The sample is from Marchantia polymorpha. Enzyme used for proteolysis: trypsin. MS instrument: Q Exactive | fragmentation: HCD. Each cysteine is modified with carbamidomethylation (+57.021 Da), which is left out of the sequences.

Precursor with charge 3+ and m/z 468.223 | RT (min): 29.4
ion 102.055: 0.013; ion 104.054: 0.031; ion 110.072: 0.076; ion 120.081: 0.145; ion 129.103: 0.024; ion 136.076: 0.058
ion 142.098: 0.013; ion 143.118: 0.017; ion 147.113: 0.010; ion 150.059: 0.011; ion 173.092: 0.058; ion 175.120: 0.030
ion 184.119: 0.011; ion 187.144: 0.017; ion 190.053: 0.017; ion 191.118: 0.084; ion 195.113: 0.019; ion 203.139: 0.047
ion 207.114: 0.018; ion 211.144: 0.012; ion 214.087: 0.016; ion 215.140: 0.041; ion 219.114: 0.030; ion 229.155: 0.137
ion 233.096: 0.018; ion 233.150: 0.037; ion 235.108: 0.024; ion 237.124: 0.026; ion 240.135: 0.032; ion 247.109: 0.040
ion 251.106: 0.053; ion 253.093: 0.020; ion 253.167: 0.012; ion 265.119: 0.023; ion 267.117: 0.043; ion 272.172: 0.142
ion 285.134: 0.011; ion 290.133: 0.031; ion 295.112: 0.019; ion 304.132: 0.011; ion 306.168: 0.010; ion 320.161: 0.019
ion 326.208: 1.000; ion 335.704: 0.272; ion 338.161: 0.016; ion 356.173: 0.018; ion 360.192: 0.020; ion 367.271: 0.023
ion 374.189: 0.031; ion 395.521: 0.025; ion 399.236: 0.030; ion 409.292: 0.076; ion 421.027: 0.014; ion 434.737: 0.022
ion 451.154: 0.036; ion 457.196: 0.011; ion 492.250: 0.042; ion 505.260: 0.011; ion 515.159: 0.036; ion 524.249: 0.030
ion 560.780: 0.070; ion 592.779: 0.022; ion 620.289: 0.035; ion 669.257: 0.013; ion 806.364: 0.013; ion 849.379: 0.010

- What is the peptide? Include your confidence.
  AFHDM(ox)DLREPR
Est. probability: 0.99

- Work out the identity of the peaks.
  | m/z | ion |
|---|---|
| 175.12 | y1 |
| 272.17 | y2 |
| 335.70 | y5++ |
| 524.25 | y8++ |
| 592.78 | y9++ |
| 395.52 | y9+++ |
| 219.11 | b2 |
| 356.17 | b3 |
| 492.25 | y8-CH4SO++ |
| 560.78 | y9-CH4SO++ |
| 338.16 | b3-H2O |
| 191.12 | a2 |
| 399.24 | int(LRE) |
| 515.16 | int(HDM(ox)D) |
| 102.06 | immonium E |
| 104.05 | immonium M |
| 110.07 | immonium H |
| 120.08 | immonium F |